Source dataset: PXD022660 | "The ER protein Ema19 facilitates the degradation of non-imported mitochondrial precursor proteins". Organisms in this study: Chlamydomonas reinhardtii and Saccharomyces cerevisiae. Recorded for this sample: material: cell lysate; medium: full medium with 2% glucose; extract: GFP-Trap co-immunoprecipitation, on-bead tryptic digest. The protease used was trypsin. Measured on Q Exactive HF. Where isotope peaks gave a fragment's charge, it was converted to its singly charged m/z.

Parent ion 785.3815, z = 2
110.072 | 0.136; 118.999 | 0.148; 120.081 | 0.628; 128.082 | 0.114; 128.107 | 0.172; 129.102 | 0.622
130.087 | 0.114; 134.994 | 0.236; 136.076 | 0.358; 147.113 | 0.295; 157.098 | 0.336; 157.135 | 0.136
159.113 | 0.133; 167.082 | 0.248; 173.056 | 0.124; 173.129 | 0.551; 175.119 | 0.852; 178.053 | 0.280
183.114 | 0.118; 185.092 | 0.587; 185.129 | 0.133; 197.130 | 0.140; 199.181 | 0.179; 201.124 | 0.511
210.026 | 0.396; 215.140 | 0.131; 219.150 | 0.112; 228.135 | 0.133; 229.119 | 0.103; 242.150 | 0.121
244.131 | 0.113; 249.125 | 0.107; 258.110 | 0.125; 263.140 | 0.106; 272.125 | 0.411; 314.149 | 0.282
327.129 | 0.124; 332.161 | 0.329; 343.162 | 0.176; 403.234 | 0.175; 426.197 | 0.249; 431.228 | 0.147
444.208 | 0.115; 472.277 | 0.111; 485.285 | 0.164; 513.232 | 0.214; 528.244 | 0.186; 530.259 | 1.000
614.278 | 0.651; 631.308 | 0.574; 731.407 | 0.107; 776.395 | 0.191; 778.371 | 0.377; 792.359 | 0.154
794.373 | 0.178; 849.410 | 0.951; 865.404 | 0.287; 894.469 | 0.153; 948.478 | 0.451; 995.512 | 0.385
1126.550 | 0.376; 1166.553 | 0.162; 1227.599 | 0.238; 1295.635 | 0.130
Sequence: unidentified
Neutral mass: 1568.748 Da